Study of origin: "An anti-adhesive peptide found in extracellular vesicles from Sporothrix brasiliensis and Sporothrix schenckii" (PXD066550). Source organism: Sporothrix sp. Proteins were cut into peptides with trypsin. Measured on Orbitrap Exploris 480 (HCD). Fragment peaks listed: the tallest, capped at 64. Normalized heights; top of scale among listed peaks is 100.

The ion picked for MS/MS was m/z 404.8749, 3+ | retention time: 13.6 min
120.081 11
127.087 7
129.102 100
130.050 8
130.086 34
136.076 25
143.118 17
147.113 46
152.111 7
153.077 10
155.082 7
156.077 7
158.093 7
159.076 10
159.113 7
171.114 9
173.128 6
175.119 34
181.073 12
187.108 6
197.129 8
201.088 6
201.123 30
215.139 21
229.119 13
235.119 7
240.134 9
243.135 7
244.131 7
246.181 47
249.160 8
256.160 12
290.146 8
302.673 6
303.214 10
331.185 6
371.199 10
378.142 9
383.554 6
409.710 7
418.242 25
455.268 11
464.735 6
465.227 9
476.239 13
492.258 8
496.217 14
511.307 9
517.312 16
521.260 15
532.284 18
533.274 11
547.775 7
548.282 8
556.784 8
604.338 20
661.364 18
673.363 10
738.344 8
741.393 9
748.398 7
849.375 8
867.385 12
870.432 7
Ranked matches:
1. (carb)-HVNASGSVDRK - 0.90
Modified residues: carbamylation on the N-terminus | Precursor mass error: +1.8 ppm | Cleavages seen: 8 of 10 | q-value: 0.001 | Neutral mass: 1211.603 Da | Order taken from the database: V2-A4
Peaks accounted for: y1 at 147.113; y2 at 303.214; y2^2+ at 152.111; y3 at 418.242; y4 at 517.312; y5 at 604.338; y5^2+ at 302.673; y6 at 661.364; y6^2+ at 331.185; y7 at 748.398; b1 at 181.073; b4 at 465.227; y1-H2O at 129.102; y1-NH3 at 130.086; a1 at 153.077; int(GSV) at 244.131